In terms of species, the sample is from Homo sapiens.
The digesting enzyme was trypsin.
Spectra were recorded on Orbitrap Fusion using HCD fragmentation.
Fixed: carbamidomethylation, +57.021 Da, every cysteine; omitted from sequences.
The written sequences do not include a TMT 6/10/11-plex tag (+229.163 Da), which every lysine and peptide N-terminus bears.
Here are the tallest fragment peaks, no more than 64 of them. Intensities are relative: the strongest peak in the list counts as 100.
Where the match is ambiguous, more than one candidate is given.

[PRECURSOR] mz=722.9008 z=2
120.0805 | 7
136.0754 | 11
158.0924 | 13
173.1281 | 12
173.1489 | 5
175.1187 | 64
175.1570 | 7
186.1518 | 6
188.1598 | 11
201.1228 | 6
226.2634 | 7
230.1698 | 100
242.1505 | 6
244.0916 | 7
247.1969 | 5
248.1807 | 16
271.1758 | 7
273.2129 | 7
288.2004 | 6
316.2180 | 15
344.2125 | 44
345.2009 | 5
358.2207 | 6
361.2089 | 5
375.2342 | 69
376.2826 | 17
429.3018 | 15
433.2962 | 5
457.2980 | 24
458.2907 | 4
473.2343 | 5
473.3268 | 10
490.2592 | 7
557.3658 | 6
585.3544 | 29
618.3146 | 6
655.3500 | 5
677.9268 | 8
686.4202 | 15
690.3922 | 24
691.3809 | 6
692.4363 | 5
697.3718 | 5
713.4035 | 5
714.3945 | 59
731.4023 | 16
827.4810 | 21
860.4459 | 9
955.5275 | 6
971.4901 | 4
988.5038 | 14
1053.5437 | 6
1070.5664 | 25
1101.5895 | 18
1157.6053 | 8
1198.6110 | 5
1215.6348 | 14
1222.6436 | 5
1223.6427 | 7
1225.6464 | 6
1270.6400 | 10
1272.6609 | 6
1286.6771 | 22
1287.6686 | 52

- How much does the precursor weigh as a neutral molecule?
  1443.787 Da; that is (m/z − 1.00728) times 2.

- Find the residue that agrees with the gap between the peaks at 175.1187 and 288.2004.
  Peak-to-peak difference 113.0817; matches leucine or isoleucine (L/I), residue mass 113.0841.

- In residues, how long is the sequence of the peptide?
  10 amino acid residues.

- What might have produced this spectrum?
  NLQELQDSIR (prob. 99%)

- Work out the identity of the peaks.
  158.0924: y1-NH3
173.1281: internal SI-CO
175.1187: y1
201.1228: internal SI
230.1698: whole tag
242.1505: internal LQ
244.0916: internal QD
271.1758: y2-NH3
288.2004: y2
316.2180: a1
344.2125: b1
375.2342: y3
429.3018: a2
457.2980: b2
473.2343: y4-NH3
490.2592: y4
585.3544: b3
618.3146: y5
697.3718: b4-NH3
714.3945: b4
731.4023: y6
827.4810: b5
860.4459: y7
988.5038: y8
1053.5437: b7-NH3
1070.5664: b7
1101.5895: y9
1157.6053: b8